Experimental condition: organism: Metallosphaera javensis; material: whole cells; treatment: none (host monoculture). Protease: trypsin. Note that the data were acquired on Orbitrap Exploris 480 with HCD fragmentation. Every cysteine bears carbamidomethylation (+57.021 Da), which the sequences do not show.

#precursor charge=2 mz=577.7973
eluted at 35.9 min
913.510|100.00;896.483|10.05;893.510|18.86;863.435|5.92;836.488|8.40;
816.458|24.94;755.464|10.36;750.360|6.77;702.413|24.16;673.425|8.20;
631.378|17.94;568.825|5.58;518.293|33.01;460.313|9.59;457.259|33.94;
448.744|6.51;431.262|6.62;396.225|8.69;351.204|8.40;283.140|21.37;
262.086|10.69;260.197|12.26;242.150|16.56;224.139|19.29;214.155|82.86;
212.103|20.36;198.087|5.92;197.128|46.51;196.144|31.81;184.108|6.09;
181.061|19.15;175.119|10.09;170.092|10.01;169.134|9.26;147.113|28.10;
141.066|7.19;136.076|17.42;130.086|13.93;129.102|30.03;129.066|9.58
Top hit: NM(+15.99)GYNVSIIK (99%)
Modified residues: oxidation on M2
Mass error: -0.1 ppm
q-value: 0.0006
Ion assignments: 129.102 is y1-H2O; 147.113 is y1; 893.510 is y8; 136.076 is imm Y; 130.086 is y1-NH3; 260.197 is y2; 262.086 is b2; 460.313 is y4; 836.488 is y7; 673.425 is y6; 198.087 is b2-CH4SO